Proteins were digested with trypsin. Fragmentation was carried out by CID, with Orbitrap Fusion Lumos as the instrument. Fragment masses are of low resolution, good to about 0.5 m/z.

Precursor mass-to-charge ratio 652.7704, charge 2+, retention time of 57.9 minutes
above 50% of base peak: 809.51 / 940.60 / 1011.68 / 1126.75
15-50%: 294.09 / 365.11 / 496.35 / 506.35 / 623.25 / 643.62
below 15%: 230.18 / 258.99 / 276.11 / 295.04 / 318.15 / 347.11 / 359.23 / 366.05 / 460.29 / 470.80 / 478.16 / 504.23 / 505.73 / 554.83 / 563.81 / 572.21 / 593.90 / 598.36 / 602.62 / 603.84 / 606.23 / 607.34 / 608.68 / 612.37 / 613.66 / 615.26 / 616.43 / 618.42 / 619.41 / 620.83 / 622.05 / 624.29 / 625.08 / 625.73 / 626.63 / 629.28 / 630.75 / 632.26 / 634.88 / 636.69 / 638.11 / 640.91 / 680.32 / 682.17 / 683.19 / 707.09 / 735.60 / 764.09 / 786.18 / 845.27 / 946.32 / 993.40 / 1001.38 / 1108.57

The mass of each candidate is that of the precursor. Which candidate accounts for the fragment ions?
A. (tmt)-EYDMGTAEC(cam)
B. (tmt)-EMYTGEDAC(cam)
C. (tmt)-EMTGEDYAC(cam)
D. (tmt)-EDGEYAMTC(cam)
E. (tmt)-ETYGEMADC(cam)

E, namely (tmt)-ETYGEMADC(cam).

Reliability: 99%
Ions assigned: b7 = 1011.68, b8 = 1126.75, b5 = 809.51, b6 = 940.60, y2 = 294.09, y4 = 496.35, y3 = 365.11, parent-H2O^2 = 643.62, b3 = 623.25, y6 = 682.17, b2 = 460.29, y2-H2O = 276.11, y7 = 845.27, y3-H2O = 347.11, b4 = 680.32, y4-H2O = 478.16, y5 = 625.08, b1 = 359.23, y8 = 946.32, b3 iso1 = 624.29, b7-H2O = 993.40, y3 iso1 = 366.05, y6 iso1 = 683.19